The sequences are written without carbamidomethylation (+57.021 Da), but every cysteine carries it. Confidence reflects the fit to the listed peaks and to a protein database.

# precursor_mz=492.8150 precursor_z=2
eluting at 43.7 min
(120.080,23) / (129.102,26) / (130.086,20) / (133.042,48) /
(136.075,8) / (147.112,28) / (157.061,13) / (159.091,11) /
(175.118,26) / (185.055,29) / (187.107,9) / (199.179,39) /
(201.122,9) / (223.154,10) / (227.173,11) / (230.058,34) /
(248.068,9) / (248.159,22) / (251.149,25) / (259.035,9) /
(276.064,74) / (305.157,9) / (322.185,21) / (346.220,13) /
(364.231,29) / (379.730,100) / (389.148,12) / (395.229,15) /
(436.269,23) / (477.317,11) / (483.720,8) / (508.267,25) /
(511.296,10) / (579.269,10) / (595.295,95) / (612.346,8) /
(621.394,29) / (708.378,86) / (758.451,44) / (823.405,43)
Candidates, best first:
* LLHLLFTK	99%
Modified residues: none
Error: -1.4 ppm
Matched intensity: 41%
Cleavages seen: 7 of 7
Observed mass: 983.615 Da
Order not shown by the fragments: none
Marked peaks: 147.112 y1 | 248.159 y2 | 395.229 y3 | 621.394 y5 | 758.451 y6 | 379.730 y6^2 | 436.269 y7^2 | 227.173 b2 | 364.231 b3 | 477.317 b4 | 129.102 y1-H2O | 130.086 y1-NH3 | 346.220 b3-H2O | 199.179 a2 | 511.296 internal-HLLF | 120.080 immonium F

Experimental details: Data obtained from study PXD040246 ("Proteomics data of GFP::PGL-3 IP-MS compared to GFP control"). This sample is of Caenorhabditis elegans origin. Recorded for this sample: material: embryos; treatment: heat stress (26 °C); extract: GFP-Trap immunoprecipitation. Proteins were cut into peptides with trypsin. Run on Orbitrap Exploris 480, fragmented with HCD.